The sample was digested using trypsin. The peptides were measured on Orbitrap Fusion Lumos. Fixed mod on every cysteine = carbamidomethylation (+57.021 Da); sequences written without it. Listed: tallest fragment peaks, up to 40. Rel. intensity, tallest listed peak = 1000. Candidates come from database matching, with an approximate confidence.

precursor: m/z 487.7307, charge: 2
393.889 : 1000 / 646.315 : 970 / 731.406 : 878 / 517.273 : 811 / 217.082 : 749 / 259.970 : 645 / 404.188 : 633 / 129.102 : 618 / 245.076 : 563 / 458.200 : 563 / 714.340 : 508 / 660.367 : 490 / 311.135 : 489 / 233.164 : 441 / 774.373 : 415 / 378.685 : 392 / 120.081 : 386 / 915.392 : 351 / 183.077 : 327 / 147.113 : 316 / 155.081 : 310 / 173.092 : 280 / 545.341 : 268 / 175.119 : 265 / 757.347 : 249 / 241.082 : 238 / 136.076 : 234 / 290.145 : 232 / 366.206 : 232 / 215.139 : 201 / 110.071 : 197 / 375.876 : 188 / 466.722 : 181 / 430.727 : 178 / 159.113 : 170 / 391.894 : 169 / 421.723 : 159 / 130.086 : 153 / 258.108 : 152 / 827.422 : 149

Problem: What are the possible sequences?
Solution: EAQELNS(fo)R (confidence 0.90)

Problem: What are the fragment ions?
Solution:
a2	173.092
y1	175.119
b2-H2O	183.077
y2	290.145
b3-H2O	311.135
y6-H2O^2	378.685
y3	404.188
y4	517.273
y5	646.315
y6-NH3	757.347
y6	774.373

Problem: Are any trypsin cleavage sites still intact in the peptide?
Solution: None.